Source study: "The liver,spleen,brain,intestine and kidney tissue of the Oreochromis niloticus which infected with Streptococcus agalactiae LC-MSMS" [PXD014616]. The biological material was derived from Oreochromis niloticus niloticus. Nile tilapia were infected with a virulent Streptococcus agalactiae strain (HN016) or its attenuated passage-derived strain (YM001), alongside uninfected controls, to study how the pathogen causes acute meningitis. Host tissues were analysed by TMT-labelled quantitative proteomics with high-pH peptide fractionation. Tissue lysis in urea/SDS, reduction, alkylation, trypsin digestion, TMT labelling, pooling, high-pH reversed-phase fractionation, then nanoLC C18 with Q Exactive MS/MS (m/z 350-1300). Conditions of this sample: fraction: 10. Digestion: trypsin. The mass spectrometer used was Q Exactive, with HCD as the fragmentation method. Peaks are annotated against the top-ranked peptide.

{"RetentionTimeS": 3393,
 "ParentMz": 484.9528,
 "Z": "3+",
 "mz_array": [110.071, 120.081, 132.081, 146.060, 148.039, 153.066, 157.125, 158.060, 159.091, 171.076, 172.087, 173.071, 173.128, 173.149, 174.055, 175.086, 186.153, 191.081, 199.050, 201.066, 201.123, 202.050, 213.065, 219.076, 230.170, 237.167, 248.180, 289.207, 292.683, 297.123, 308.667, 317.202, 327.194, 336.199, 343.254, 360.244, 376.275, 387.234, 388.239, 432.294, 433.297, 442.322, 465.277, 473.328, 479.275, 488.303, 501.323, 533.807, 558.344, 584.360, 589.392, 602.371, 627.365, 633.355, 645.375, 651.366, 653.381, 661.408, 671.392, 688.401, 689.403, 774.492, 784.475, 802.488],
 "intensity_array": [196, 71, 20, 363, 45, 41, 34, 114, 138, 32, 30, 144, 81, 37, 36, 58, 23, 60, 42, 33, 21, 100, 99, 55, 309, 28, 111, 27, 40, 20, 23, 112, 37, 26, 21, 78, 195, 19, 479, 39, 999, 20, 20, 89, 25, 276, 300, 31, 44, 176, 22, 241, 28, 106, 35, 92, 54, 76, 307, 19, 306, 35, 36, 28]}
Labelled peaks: tag ion 230.170 | a(2) 360.244 | y(1) 376.275 | b(2) 388.239 | a(3) 473.328 | precursor-NH3^3+ 479.275 | b(3) 501.323 | b(4)-H2O 584.360 | b(4) 602.371 | y(3)-H2O 633.355 | y(3) 651.366 | a(5) 661.408 | b(5)-H2O 671.392 | b(5) 689.403 | a(6) 774.492 | b(6)-H2O 784.475 | b(6) 802.488
Peptide matches: {"[TMT6plex]-TGITSIM[Oxidation]QK[TMT6plex]": "highly likely"}
Modified residues: a TMT 6/10/11-plex tag on the N-terminus, oxidation on M7 and a TMT 6/10/11-plex tag on K9; Chemical formula: C57[13C]8H115N13[15N]2O19S; Theoretical neutral mass: 1451.8423 Da; Explained intensity: 42%; Cleavages seen: 6 of 8